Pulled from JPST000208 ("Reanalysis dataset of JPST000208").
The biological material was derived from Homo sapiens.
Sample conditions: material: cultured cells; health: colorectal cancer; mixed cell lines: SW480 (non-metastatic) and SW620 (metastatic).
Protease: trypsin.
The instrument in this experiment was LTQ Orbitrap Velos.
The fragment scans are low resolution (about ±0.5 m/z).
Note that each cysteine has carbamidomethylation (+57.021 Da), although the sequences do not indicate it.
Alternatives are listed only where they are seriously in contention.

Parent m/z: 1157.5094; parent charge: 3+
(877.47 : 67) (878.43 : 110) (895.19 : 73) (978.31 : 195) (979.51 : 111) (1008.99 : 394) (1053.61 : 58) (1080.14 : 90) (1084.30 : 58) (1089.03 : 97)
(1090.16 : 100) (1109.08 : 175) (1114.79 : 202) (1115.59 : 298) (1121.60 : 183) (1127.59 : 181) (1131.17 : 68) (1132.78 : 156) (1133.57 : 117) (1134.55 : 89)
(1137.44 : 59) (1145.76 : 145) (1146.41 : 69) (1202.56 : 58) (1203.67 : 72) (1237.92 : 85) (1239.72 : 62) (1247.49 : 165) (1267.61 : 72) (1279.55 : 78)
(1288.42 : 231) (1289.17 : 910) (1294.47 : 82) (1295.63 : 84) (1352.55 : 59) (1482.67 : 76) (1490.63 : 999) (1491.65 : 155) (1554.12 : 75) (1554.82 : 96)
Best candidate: FLADRFVEGVCPFCGYEEARGDQCDKCGK
Reliability: 90%
Elemental formula: C147H220N42O48S4
Theoretical neutral mass: 3469.4948 Da
Precursor error: +3.3 ppm
Bond coverage: 6 of 28
Neutral mass: 3469.506 Da
Order not fixed by the main ion series: F1-D4, R5-E8, G9-R20, G21-D22, Q23-D25, C27-K29
Annotated peaks: 1490.63 = b_25++, 1008.99 = y_25+++, 1115.59 = b_19-H2O++, 1288.42 = b_22++, 978.31 = b_8+, 1247.49 = y_21++, 979.51 = b_8+ isotope, 1089.03 = y_18++ or b_18++, 1237.92 = y_21-H2O++, 1294.47 = y_11+ or b_11+, 1279.55 = b_22-H2O++, 1554.12 = b_26++, 895.19 = y_7+, 1202.56 = b_20++